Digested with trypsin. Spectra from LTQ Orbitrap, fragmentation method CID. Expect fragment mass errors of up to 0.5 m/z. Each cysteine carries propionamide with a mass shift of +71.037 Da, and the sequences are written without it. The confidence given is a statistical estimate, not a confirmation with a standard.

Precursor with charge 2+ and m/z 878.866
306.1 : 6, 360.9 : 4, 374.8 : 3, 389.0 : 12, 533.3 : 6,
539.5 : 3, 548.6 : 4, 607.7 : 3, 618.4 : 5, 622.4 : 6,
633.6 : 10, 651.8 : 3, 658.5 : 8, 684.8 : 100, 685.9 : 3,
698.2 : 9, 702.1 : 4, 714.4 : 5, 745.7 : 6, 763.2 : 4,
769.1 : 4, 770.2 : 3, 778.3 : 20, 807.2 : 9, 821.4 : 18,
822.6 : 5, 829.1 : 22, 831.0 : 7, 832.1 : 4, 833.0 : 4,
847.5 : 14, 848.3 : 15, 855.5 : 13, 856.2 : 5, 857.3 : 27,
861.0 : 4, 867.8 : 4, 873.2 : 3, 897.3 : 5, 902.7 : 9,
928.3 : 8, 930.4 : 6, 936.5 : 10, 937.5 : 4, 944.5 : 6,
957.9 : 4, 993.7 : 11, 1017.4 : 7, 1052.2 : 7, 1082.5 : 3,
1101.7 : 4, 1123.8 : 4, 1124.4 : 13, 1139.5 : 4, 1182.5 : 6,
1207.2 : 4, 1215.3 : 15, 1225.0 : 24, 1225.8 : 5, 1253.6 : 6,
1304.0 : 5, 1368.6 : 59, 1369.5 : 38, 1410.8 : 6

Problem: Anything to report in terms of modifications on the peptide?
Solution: Nope.

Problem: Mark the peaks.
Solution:
306.1: y2
389.0: b4
633.6: y5
684.8: y12^2
778.3: y14^2
821.4: y7 or b8
936.5: y8 or b9
1124.4: b11
1253.6: y11-H2O
1368.6: y12
1369.5: y12+i

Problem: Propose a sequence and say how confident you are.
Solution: {"TTGEPGYDDGMTPEMR": "90%"}

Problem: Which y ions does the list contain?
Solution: y2, y5, y12 and y14.